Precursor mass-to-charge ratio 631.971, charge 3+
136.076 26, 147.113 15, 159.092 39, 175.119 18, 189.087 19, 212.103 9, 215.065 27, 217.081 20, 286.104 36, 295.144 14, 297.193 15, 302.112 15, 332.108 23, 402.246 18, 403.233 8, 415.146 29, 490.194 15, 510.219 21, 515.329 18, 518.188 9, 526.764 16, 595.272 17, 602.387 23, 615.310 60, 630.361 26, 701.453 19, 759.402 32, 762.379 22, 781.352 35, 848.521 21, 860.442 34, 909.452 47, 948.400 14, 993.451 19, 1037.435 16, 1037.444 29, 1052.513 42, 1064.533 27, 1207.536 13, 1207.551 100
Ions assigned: 175.119 y1, 402.246 y3, 515.329 y4, 630.361 y5, 759.402 y6, 860.442 y7, 1064.533 y9, 217.081 b2, 332.108 b3, 518.188 b4, 189.087 a2, 490.194 a4, 159.092 W immonium
Sequence: SEDWIAQGFTEDLINR, probability 0.99
Theoretical neutral mass: 1892.8905 Da
Intensity explained: 30%
Bond coverage: 10 of 15
Neutral mass: 1892.891 Da
Residues whose order the peaks leave open: S1-E2, I5-Q7, G8-F9, I14-N15

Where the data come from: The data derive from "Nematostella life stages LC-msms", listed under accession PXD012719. The sample derives from Nematostella vectensis. Digestion protease: trypsin. Mass spectrometer: Q Exactive. Fragments with a clear isotope pattern were recalculated as singly charged ions.